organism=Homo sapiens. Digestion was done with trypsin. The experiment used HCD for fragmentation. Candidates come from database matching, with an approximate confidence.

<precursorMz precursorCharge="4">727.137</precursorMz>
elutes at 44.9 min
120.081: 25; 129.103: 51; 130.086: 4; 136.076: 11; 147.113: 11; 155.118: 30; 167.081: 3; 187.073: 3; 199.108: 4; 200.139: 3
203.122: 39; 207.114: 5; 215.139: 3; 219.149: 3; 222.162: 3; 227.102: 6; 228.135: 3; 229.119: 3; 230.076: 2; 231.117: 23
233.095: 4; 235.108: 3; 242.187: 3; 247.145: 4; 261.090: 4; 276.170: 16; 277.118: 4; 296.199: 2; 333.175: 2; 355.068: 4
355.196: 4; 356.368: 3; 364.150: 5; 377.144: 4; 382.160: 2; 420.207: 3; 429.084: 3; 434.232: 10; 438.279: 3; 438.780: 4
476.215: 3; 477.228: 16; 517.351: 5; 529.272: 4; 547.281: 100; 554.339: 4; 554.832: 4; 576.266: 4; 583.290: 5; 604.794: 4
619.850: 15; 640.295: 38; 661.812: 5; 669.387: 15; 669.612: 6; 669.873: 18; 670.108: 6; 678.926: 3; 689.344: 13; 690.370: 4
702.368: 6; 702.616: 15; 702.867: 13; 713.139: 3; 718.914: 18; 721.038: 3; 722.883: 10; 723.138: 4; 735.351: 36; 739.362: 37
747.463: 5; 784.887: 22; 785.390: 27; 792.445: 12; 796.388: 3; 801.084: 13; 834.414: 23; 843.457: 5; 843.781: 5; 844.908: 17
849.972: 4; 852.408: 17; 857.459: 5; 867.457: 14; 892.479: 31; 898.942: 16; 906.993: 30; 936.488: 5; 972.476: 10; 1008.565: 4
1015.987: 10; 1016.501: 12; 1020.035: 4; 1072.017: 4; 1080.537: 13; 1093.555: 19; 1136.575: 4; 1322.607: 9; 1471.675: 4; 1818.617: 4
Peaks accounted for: 147.113 -> y(1), 333.175 -> y(3), 420.207 -> y(4), 477.228 -> y(5), 640.295 -> y(6), 739.362 -> y(7), 867.457 -> y(8), 434.232 -> y(8)^2+, 1093.555 -> y(10), 547.281 -> y(10)^2+, 604.794 -> y(11)^2+, 1322.607 -> y(12), 661.812 -> y(12)^2+, 735.351 -> y(13)^2+, 784.887 -> y(14)^2+, 834.414 -> y(15)^2+, 898.942 -> y(16)^2+, 972.476 -> y(17)^2+, 1015.987 -> y(18)^2+, 1136.575 -> y(20)^2+, 843.457 -> y(22)^3+, 892.479 -> y(23)^3+, 669.612 -> y(23)^4+, 702.368 -> y(24)^4+, 231.117 -> b(2), 747.463 -> b(6), 438.279 -> b(7)^2+, 619.850 -> b(10)^2+, 669.387 -> b(11)^2+, 718.914 -> b(12)^2+, 792.445 -> b(13)^2+, 906.993 -> b(15)^2+, 1020.035 -> b(17)^2+, 129.103 -> y(1)-18, 130.086 -> y(1)-17, 203.122 -> a(2), 722.883 -> prec-17^4+, 187.073 -> int(GE), 199.108 -> int(PE-28), 207.114 -> int(SF-28), 219.149 -> int(VF-28), 227.102 -> int(PE), 229.119 -> int(EV), 230.076 -> int(ND), 235.108 -> int(SF), 242.187 -> int(KI), 247.145 -> int(VF), 276.170 -> int(FK), 277.118 -> int(FE), 355.196 -> int(PEK), 364.150 -> int(SFE), 377.144 -> int(FND), 476.215 -> int(VFND), 517.351 -> int(FKKI), 120.081 -> immonium F, 136.076 -> immonium Y, 702.616 -> y(24)^4+ isotope, 702.867 -> y(24)^4+ 2nd isotope, 723.138 -> prec-17^4+ isotope, 785.390 -> y(14)^2+ isotope
Potential peptides:
#1 VMFKKIKSFEVVFNDPEKVYGSGEK	0.99
Formula: C135H209N31O38S
Organism: Homo sapiens
Stretches of unproven order: P16-E17, G23-E24